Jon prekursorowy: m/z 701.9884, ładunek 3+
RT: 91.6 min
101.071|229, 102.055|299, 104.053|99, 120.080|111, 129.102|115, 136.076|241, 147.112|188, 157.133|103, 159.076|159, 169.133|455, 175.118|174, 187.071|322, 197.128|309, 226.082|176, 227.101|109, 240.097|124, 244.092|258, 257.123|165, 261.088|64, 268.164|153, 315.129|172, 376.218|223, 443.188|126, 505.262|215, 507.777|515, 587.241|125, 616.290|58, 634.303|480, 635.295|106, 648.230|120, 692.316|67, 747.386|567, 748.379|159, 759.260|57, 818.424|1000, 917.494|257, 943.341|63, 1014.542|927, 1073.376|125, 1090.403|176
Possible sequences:
#1 GEQQGSMENEPVALEETQK (prob. 0.99)
PTMs: none
Molecular formula: C85H138N24O36S
Intensity explained: 86%
Organism: Homo sapiens
Neutral mass: 2102.943 Da
Stretches of unproven order: G1-E2, G5-S6, M7-E10, T17-Q18
Peak assignments:
101.071|229 imm(Q), 102.055|299 imm(E), 104.053|99 imm(M), 120.080|111 none, 129.102|115 y1-H2O, 136.076|241 none, 147.112|188 y1, 157.133|103 none, 159.076|159 a2, 169.133|455 int. PV-CO, 175.118|174 none, 187.071|322 b2, 197.128|309 int. PV, 226.082|176 int. EN-H2O, 227.101|109 int. EP, 240.097|124 none, 244.092|258 int. EN, 257.123|165 int. QQ, 261.088|64 int. ME, 268.164|153 int. PVA, 315.129|172 b3, 376.218|223 y3, 443.188|126 b4, 505.262|215 y4, 507.777|515 y9^2, 587.241|125 b6, 616.290|58 y5-H2O, 634.303|480 y5, 635.295|106 none, 648.230|120 none, 692.316|67 none, 747.386|567 y6, 748.379|159 none, 759.260|57 none, 818.424|1000 y7, 917.494|257 y8, 943.341|63 none, 1014.542|927 y9, 1073.376|125 b10-NH3, 1090.403|176 b10

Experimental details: The biological material was derived from Homo sapiens. Experimental condition: material: colorectal tissue, microdissected cells (FFPE); clinical group: cancer. The proteins underwent trypsin digestion. These are HCD spectra.